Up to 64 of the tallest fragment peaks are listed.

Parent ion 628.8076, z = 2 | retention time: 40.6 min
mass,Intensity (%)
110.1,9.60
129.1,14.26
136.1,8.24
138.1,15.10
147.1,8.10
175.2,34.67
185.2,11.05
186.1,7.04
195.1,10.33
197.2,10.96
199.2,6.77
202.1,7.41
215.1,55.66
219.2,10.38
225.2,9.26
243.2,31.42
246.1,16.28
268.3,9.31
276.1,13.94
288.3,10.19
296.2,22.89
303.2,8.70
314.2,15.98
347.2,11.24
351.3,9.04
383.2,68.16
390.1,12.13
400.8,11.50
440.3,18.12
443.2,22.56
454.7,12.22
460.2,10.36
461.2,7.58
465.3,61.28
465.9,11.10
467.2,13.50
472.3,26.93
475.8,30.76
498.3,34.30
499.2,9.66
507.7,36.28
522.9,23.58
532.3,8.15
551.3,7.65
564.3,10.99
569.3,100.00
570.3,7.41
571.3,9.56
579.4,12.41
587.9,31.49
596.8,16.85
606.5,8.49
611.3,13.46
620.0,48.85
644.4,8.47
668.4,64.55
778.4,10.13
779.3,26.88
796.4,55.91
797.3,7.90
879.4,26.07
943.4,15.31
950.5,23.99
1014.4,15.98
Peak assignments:
y5	569.3
y3	383.2
y6	668.4
y7	796.4
a2	215.1
prec-H2O 2+	620.0
y9 2+	507.7
y1	175.2
y4	498.3
b2	243.2
y8 2+	472.3
b3-H2O	296.2
b4-H2O	443.2
y2	246.1
b3	314.2
y9	1014.4
y8	943.4
y10 2+	564.3
y7-H2O	778.4
y4 iso1	499.2
Imm-H	110.1
b5-H2O	571.3
b2-H2O	225.2
y7 iso1	797.3
y5-H2O	551.3
b4	461.2
y5 iso1	570.3
Possible identities:
  ELAM[+15.9949]QVADHAR 99%
PTMs: oxidation on M4
Share of listed intensity explained: 58%
Bond coverage: 10 of 10
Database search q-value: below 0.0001

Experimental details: Sample from Salmonella phage SPN3US. Proteins were digested with trypsin. MS used: Orbitrap Fusion Lumos. Fragment tolerance: 0.5 m/z.